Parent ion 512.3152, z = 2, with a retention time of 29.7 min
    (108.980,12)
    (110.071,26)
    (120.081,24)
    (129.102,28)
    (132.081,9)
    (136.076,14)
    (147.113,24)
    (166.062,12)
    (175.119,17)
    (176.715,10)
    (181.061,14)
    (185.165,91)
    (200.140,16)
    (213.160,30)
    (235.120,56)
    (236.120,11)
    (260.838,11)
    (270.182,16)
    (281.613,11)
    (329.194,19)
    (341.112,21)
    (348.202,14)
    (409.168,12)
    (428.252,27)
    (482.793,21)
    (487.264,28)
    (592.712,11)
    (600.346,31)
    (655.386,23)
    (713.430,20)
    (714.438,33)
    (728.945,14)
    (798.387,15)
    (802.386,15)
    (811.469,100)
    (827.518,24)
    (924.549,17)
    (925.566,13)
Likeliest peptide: VLGVNLPSPK
Confidence in the match: 99%
Modifications: none; Formula: C47H82N12O13; Monoisotopic mass: 1022.6124 Da; Matched intensity: 37%; Backbone bonds with an ion: 5 of 9; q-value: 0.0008; Observed mass: 1022.616 Da
Fragment annotation: 129.102 is y1-H2O, 147.113 is y1, 185.165 is a2, 213.160 is b2, 270.182 is b3, 428.252 is y4, 811.469 is y8, 924.549 is y9
Likely co-fragmented peptide: EDNIPHIIIGTPGR (3+, m/z 511.28): 175.119 is y1, 329.194 is y3, 487.264 is y5, 600.346 is y6, 713.430 is y7

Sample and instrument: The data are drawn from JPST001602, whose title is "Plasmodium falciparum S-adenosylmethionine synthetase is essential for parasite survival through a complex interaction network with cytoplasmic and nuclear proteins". Conditions of this sample: organism: Plasmodium falciparum; strain: NF54; extract: streptavidin pull-down of biotinylated proteins; method: nanoLC-MS/MS Orbitrap Exploris 480 DDA positive mode. Digestion of the proteins employed trypsin. Fragmentation: HCD.